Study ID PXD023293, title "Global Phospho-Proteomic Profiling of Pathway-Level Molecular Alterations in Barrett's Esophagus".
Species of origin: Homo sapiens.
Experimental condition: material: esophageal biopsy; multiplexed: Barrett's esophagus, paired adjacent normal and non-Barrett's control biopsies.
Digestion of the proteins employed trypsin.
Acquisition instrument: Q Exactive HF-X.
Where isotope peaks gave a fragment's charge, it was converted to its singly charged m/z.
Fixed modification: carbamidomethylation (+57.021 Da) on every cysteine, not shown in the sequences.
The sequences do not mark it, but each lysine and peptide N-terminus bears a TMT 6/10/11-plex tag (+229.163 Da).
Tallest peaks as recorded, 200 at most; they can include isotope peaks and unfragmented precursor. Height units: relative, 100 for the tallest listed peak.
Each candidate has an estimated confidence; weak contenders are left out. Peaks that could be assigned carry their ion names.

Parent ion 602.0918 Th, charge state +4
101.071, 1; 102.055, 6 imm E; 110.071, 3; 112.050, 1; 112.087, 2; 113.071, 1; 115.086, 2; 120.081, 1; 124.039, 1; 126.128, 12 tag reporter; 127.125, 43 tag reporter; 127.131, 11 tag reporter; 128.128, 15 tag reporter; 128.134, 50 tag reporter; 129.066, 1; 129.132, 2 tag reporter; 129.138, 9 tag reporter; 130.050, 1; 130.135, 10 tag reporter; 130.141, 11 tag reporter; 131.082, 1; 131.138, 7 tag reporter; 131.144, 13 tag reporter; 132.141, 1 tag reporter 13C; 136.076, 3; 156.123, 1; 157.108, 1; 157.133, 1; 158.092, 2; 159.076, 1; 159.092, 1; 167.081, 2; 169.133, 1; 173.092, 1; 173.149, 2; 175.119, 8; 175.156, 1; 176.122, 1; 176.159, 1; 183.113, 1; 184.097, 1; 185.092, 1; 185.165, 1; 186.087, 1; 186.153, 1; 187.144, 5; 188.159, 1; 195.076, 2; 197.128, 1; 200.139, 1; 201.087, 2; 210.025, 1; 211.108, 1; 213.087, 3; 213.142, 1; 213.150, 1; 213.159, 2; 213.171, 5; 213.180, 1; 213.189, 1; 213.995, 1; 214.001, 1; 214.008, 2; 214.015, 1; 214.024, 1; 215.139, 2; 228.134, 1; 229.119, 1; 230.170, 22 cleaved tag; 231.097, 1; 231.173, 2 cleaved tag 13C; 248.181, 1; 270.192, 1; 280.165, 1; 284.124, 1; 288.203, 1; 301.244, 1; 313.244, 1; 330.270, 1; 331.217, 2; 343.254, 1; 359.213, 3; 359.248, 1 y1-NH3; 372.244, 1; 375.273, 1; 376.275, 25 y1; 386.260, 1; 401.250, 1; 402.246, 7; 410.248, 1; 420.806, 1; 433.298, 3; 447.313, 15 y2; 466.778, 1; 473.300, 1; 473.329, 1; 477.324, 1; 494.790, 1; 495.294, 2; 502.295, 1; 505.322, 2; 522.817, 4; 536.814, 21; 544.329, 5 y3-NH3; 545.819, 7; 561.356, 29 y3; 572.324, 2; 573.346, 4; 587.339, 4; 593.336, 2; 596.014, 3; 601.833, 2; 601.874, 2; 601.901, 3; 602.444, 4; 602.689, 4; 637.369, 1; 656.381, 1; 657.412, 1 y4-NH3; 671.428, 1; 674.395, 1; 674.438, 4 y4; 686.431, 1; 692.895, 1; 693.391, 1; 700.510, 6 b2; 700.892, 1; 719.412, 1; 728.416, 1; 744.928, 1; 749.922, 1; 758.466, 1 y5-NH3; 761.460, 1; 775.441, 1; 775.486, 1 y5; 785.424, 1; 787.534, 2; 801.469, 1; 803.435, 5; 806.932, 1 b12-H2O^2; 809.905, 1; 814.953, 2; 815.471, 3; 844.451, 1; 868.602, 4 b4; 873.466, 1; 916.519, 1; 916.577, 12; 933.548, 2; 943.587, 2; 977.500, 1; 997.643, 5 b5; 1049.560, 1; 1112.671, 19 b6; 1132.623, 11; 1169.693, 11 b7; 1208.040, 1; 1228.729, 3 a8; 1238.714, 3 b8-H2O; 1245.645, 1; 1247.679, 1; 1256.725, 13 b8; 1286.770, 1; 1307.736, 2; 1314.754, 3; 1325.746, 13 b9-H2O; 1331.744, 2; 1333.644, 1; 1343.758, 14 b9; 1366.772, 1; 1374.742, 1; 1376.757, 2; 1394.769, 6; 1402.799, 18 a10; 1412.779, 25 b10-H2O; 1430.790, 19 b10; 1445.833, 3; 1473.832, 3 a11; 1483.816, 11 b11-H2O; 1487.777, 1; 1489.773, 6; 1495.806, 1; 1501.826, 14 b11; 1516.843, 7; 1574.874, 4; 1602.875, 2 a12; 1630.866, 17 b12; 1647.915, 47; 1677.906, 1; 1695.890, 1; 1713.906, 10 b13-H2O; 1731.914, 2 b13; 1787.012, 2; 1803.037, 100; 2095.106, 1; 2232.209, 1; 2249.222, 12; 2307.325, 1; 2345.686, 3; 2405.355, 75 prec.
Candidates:
1) KLPAEN[Deamidated]GSSSAETLNAK	99%
Formula: C95[13C]12H180N23[15N]3O35
Calculated mass: 2404.3418 Da
Explained intensity: 57%
Stretches of unproven order: K1-L2, P3-A4